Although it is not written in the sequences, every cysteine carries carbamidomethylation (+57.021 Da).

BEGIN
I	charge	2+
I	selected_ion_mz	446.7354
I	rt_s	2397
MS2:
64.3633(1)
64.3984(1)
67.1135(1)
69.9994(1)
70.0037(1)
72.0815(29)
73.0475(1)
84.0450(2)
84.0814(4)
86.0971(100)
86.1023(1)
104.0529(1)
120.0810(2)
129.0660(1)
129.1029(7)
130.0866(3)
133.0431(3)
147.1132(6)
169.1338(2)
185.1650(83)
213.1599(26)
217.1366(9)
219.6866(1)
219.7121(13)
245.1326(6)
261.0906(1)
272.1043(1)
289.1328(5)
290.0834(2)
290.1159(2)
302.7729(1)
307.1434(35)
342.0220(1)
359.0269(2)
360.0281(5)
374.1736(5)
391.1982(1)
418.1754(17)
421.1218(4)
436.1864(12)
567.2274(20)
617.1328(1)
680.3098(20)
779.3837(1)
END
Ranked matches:
1. LVIMECK (prob. 99%)
Chemical formula: C38H69N9O11S2; Theoretical neutral mass: 891.4558 Da; Backbone bonds with an ion: 6 of 6; Observed mass: 891.456 Da
Assignments:
72.0815 → immonium V
84.0450 → immonium E-H2O
84.0814 → immonium K-NH3
86.0971 → immonium L/I
104.0529 → immonium M
129.1029 → y1-H2O
130.0866 → y1-NH3
133.0431 → immonium C(cam)
147.1132 → y1
185.1650 → a2
213.1599 → b2
217.1366 → int(IM-CO)
245.1326 → int(IM)
261.0906 → int(ME)
289.1328 → y2-H2O
290.0834 → int(EC)
290.1159 → y2-NH3
307.1434 → y2
374.1736 → int(IME)
418.1754 → y3-H2O
421.1218 → int(MEC)
436.1864 → y3
567.2274 → y4
680.3098 → y5
779.3837 → y6

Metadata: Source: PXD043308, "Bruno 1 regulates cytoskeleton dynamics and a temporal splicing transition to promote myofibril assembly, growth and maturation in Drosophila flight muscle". Biological source: Drosophila melanogaster. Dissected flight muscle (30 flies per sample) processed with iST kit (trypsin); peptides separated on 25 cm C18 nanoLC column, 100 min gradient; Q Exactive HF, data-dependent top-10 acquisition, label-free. Sample conditions: material: flight muscle. The proteins were cleaved with trypsin. Instrument = Q Exactive HF; fragmentation = HCD.